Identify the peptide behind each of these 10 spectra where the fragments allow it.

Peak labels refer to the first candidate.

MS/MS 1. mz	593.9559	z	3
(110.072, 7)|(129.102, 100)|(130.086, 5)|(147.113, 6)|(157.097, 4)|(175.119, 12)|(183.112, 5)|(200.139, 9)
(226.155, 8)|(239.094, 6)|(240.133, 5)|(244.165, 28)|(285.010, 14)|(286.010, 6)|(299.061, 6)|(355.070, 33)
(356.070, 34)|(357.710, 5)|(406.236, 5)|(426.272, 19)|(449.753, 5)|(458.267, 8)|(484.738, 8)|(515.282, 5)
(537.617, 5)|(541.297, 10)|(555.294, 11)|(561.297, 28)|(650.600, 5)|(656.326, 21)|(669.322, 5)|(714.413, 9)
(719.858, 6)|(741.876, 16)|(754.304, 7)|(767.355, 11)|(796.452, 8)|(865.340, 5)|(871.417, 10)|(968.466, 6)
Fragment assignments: none
Likeliest peptide: no reliable match

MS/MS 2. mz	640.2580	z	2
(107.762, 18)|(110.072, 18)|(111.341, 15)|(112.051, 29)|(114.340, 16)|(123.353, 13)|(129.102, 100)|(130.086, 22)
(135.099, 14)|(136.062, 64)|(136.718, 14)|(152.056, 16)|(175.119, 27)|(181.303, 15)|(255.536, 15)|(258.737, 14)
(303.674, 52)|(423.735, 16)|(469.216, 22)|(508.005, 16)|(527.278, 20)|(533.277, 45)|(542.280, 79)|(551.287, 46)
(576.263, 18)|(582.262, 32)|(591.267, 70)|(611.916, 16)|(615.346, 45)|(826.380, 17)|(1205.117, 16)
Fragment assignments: none
Likeliest peptide: unassigned

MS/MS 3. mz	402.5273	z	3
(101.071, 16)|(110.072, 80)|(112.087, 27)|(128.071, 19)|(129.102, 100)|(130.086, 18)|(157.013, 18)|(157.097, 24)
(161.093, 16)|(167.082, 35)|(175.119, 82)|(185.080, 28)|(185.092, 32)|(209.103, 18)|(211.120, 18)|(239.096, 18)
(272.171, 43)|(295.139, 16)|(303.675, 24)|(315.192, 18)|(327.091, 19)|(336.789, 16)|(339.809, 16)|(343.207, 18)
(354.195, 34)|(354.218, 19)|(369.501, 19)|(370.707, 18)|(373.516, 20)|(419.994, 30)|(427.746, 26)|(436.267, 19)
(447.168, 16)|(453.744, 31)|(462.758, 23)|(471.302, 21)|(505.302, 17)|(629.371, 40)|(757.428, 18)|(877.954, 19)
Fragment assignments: {"y1 +R": 175.119, "y2 +P": 272.171, "y3 +A": 343.207, "y4 +K": 471.302, "y6 +GT": 629.371, "y6++": 315.192, "y7 +Q": 757.428, "y8++ +P": 427.746, "y7-NH3++": 370.707, "b2-H3PO4": 167.082, "Imm-Q": 101.071, "Imm-R-NH3": 112.087}
Likeliest peptide: S[+79.9663]PSPQGTKAPR
Certainty: 55%
Also possible: SPS[+79.9663]PQGTKAPR, 40%
The fragments leave the site open.

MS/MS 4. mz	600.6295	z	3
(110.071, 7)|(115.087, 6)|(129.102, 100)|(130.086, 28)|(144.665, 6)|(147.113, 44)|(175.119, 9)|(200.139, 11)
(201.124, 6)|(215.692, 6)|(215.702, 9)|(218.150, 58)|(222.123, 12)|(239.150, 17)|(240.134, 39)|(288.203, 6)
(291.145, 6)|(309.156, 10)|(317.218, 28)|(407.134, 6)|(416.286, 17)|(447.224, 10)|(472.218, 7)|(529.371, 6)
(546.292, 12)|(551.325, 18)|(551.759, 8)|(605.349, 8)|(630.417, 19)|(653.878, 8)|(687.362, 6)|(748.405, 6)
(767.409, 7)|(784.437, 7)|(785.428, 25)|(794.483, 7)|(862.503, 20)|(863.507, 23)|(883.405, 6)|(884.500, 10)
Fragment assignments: none
Likeliest peptide: no peptide assigned

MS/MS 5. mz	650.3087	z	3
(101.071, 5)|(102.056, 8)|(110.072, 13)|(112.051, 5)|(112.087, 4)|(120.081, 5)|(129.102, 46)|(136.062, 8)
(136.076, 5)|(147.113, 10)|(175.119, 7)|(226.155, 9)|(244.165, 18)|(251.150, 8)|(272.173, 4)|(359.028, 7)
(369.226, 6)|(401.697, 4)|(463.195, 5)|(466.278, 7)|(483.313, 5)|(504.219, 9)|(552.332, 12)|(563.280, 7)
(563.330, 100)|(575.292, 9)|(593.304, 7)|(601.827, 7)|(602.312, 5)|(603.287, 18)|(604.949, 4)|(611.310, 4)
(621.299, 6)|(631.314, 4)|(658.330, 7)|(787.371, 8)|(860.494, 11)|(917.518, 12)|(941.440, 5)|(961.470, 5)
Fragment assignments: none
Likeliest peptide: no confident match

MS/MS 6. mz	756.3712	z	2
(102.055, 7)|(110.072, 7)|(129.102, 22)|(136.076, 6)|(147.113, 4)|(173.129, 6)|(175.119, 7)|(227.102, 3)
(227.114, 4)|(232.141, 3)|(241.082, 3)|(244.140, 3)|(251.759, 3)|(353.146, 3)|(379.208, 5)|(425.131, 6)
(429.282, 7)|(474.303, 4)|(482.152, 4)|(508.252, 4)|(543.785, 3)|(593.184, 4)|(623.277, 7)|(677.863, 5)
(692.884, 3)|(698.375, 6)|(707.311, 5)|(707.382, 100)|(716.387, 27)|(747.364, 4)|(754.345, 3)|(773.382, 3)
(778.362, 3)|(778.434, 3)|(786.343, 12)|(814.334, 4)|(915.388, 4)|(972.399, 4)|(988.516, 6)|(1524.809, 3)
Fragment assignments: none
Likeliest peptide: unknown

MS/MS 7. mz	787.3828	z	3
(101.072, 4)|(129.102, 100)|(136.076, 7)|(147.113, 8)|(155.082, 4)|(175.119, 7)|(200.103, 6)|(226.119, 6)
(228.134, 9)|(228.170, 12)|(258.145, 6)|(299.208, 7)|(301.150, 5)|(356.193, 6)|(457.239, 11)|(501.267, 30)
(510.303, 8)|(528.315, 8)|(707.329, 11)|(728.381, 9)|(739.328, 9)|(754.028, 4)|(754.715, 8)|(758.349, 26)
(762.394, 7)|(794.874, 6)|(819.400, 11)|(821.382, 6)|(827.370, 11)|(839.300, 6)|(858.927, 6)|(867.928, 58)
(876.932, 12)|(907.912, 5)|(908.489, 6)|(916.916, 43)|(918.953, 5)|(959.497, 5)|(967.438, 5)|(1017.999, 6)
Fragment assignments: none
Likeliest peptide: none found

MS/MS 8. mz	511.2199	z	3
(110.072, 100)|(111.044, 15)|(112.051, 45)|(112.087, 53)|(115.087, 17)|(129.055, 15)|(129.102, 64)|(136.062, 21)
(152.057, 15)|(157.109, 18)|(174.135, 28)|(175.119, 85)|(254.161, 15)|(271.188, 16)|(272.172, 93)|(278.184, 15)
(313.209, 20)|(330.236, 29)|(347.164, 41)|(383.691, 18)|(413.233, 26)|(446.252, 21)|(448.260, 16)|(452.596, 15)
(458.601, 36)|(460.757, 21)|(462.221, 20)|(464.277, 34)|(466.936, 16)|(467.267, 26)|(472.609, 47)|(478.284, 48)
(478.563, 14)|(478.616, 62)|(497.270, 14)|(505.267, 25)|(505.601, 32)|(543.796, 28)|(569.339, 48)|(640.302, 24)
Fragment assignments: none
Likeliest peptide: no confident match

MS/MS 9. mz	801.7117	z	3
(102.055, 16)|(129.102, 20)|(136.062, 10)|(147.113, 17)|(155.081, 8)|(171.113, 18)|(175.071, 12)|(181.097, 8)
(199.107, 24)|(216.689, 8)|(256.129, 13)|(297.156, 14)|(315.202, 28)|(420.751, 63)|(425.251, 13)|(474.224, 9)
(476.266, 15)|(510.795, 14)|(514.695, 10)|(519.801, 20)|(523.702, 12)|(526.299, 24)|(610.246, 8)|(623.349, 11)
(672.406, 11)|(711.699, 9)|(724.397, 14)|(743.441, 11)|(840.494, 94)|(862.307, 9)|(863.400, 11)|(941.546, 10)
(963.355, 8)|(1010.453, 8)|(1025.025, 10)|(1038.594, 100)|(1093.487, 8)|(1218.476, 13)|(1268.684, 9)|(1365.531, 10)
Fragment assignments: {"y1 +K": 147.113, "y3 +PA": 315.202, "y6 +QKT": 672.406, "y7 +A": 743.441, "y8 +P": 840.494, "y8++": 420.751, "y9 +T": 941.546, "y10 +P": 1038.594, "y10++": 519.801, "y12 +TE": 1268.684, "b2 +SS": 175.071, "b8": 862.307, "b9 +T": 963.355, "b13": 1365.531, "b21++": 1093.487, "y1-H2O": 129.102, "y10-H2O++": 510.795, "b10-H2O++": 523.702, "b12-H2O": 1218.476, "int PT-CO": 171.113, "int PT-H2O": 181.097, "int PT": 199.107, "int PAQ": 297.156, "int PAQK": 425.251, "int PAQKT": 526.299, "int PTPAQK": 623.349, "Imm-E": 102.055}
Likeliest peptide: SST[+79.9663]PSHGQTTATEPTPAQKTPAK
Certainty: 70%
Also possible: SSTPS[+79.9663]HGQTTATEPTPAQKTPAK, 25%
The fragments leave the site open.

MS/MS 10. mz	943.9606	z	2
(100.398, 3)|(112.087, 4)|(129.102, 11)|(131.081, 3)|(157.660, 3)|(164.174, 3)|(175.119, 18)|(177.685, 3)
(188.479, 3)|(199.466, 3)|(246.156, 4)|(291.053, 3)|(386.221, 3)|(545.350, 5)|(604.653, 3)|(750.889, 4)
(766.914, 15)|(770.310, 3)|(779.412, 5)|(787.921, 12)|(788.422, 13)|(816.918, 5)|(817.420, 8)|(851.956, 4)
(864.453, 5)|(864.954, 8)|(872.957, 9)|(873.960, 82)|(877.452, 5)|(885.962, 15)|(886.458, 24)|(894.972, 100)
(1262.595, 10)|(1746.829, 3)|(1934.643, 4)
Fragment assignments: none
Likeliest peptide: not identified

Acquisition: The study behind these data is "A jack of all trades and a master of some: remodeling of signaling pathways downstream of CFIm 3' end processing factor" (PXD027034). Biological source: Homo sapiens. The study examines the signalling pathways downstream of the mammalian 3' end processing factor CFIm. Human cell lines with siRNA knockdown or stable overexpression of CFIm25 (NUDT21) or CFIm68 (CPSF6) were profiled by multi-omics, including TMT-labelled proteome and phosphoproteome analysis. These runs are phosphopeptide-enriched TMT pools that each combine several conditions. Acquired on Q Exactive HF.